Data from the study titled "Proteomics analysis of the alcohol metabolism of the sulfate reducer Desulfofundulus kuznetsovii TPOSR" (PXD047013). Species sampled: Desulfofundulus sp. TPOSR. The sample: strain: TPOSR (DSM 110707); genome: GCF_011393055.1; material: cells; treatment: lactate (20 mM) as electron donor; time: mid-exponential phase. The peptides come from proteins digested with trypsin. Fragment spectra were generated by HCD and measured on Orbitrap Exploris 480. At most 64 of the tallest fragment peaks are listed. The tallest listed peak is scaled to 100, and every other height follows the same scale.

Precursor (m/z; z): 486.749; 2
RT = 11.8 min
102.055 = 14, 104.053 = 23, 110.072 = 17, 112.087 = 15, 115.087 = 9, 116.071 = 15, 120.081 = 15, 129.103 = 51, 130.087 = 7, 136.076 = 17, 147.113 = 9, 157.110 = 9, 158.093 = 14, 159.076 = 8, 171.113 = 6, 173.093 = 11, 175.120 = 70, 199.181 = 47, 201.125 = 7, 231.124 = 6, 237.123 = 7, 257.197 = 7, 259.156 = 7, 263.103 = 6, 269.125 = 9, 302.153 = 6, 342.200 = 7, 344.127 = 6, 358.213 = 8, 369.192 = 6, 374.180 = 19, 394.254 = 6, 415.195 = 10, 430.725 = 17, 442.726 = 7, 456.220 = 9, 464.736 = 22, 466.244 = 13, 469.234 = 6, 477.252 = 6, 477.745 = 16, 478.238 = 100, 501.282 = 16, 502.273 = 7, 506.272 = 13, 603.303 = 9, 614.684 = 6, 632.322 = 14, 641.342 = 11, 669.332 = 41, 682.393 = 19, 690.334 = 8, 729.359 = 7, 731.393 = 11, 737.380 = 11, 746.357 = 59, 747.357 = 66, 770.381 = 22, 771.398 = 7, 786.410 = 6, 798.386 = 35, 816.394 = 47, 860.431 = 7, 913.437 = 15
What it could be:
- RFTTYER [0.90]
Modified residues: none; Calculated mass: 971.4825 Da; Bond coverage: 4 of 6; Measured neutral mass: 971.483 Da
Annotation: 175.120 y1, 816.394 y6, 506.272 b4, 669.332 b5, 798.386 b6, 157.110 y1-18, 158.093 y1-17, 641.342 a5, 477.745 prec-18^2+, 478.238 prec-17^2+, 102.055 immonium E, 112.087 immonium R-17, 120.081 immonium F, 136.076 immonium Y